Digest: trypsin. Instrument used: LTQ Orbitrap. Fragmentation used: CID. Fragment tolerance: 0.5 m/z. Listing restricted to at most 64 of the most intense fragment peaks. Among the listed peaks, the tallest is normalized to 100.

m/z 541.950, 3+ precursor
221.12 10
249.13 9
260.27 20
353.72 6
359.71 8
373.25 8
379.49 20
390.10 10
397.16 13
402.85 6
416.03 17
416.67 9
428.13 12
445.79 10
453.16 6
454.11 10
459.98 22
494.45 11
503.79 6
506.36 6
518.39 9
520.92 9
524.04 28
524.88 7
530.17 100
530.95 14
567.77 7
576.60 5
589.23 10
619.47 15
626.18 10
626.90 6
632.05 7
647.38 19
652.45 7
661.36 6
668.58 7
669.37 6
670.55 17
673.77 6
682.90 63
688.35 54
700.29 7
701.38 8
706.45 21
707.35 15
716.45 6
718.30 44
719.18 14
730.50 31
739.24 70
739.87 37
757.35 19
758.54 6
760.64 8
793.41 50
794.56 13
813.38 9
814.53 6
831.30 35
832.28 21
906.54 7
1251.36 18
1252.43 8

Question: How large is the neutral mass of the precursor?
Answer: The neutral mass is 1622.828 Da, from (m/z − 1.00728) × 3.

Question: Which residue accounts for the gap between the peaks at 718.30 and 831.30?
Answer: The separation is 113.00, consistent with leucine or isoleucine (L/I) at residue mass 113.08.

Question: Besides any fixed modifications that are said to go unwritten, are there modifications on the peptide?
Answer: Reportable modification: yes; oxidation on M10.

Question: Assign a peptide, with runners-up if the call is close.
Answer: TFNPEEISSM(+15.99)VLLK
Probability correct: 0.99
Other candidates: none in contention

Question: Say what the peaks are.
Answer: 221.12 is a2, 249.13 is b2, 260.27 is y2, 353.72 is y6++, 373.25 is y3, 397.16 is y7++, 416.03 is b7++, 454.11 is y8++, 459.98 is b8++ or b4, 494.45 is b9-H2O++, 518.39 is y9++, 567.77 is b10-H2O++, 576.60 is b10++, 589.23 is b5, 619.47 is y5, 626.18 is b11++, 673.77 is b12-H2O++, 682.90 is b12++, 688.35 is y12++, 700.29 is b6-H2O, 701.38 is b6-NH3, 706.45 is y6, 718.30 is b6, 719.18 is b6 M+1, 730.50 is b13-H2O++, 739.24 is b13++, 793.41 is y7, 794.56 is y7 M+1, 813.38 is b7-H2O, 814.53 is b7-H2O M+1, 831.30 is b7, 832.28 is b7 M+1, 906.54 is y8, 1251.36 is b11, 1252.43 is b11 M+1

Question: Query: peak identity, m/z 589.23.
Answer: The peak at m/z 589.23 is assigned to b5, which represents the first 5 residues (TFNPE), charge 1+.